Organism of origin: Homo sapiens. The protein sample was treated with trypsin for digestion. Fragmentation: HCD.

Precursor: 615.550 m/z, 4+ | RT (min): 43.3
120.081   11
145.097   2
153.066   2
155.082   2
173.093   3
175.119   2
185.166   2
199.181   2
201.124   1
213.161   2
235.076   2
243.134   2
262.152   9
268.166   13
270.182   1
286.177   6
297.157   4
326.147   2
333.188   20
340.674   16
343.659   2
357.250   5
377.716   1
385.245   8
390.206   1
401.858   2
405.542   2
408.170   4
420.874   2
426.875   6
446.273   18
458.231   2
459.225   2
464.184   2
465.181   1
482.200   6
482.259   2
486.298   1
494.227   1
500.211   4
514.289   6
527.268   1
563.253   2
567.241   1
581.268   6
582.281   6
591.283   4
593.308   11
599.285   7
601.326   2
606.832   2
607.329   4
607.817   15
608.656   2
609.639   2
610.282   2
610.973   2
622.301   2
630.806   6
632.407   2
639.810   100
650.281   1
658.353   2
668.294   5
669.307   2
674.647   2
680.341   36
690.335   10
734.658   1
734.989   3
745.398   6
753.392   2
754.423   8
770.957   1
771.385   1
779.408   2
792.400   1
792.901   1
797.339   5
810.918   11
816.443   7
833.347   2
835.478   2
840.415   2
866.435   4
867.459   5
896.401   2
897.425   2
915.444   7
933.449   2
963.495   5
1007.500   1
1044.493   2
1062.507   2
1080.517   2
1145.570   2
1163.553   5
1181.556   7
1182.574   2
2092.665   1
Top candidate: ATLVESSTSGFTPGGGGSSVSM[+15.9949]IASR
Posterior probability: 0.99
Mods: oxidation on M22
Formula: C101H167N29O40S
Monoisotopic mass: 2458.1646 Da
Matched intensity: 63%
Protein match: Nuclear autoantigenic sperm protein (NASP, P49321)
Protein positions: 672-697
Organism: Homo sapiens
Precursor neutral mass: 2458.171 Da
Order taken from the database: A1-T2, S7-G10, G14-S18
Interpreted peaks: 120.081: imm. F; 145.097: a2; 155.082: b2-18; 173.093: b2; 175.119: y1; 185.166: int. LV-28; 213.161: int. LV; 235.076: int. SM[+15.9949]; 262.152: y2; 268.166: b3-18; 286.177: b3; 297.157: y5^2; 326.147: int. PGGGG; 333.188: y3; 340.674: y6^2; 357.250: a4; 385.245: b4; 390.206: y7^2; 446.273: y4; 514.289: b5; 582.281: y13-18^2; 591.283: y13^2; 593.308: y5; 601.326: b6; 630.806: y14-18^2; 639.810: y14^2; 680.341: y6; 690.335: y15^2; 771.385: b8-18; 779.408: y7; 866.435: y8; 915.444: b10-18; 933.449: b10; 1062.507: b11-18; 1080.517: b11; 1163.553: b12-18